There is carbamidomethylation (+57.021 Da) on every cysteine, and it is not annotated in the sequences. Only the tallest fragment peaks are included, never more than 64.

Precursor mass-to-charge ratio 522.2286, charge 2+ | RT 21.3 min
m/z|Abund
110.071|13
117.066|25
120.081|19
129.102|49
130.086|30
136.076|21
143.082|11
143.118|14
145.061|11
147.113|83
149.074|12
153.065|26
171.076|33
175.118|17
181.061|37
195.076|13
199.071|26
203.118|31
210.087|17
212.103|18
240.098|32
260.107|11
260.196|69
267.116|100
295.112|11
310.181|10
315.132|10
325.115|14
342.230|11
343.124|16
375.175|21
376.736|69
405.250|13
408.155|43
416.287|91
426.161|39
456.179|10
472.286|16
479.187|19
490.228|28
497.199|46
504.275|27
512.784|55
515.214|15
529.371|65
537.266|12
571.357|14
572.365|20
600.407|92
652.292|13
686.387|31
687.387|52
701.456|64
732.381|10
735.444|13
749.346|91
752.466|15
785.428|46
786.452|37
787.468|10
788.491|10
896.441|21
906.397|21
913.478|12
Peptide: M[Oxidation]FPDENFK (confidence 0.99)
Modifications: oxidation on M1 | Elemental formula: C47H66N10O15S | Calculated monoisotopic mass: 1042.4430 Da | Mass error: -0.3 ppm | Intensity explained: 24% | Cleavages seen: 4 of 7 | Neutral mass: 1042.443 Da | Residues whose order the peaks leave open: M1-F2, E5-F7
Fragment matches:
147.113	y1
537.266	y4
652.292	y5
749.346	y6
375.175	y6^2+
295.112	b2
129.102	y1-H2O
130.086	y1-NH3
267.116	a2
490.228	parent-CH4SO^2+
120.081	imm. F

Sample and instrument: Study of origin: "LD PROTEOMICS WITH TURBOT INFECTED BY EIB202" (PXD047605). The origin of the sample is Scophthalmus maximus. Recorded for this sample: material: liver lipid droplets; time: 48 hours post-injection; treatment: PBS injection (control). Protease used: trypsin. Mass spectrometer: Q Exactive HF. Fragmentation method: HCD.